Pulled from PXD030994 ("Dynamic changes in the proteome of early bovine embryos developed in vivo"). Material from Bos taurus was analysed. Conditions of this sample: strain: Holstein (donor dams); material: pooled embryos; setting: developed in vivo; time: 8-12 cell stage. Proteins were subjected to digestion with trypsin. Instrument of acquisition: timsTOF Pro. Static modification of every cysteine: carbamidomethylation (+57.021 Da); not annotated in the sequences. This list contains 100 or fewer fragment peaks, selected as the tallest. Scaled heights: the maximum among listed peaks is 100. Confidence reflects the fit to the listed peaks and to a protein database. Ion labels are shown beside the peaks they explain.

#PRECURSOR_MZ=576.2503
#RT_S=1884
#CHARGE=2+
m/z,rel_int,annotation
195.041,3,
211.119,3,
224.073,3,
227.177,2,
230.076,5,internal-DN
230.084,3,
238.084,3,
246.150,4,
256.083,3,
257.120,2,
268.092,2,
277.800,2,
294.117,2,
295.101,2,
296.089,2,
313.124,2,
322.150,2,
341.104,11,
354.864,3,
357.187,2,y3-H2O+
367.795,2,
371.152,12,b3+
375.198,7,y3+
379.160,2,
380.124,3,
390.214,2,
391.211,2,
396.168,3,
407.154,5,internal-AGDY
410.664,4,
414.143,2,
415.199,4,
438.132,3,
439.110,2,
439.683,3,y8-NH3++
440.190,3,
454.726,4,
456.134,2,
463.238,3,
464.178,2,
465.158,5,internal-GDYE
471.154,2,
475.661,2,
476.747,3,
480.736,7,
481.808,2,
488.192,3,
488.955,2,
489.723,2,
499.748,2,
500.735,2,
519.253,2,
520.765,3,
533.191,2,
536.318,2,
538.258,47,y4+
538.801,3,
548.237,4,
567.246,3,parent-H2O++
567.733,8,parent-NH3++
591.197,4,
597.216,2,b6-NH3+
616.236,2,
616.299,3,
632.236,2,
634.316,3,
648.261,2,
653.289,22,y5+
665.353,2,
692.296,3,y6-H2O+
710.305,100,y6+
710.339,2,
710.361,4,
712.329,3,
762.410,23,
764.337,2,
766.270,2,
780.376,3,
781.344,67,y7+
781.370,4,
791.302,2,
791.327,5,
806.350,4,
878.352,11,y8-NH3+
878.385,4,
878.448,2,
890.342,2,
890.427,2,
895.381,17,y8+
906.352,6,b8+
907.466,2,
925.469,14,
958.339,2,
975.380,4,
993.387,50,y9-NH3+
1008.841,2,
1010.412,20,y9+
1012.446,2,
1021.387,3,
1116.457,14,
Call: (ac)-VDNAGDYEAR
Assignment confidence: 99%
Formula: C47H70N14O20
Monoisotopic mass: 1150.4891 Da
Source protein: Oocyte-expressed protein homolog (OOEP, A0JNQ6)
Residues: 2-11
Observed mass: 1150.486 Da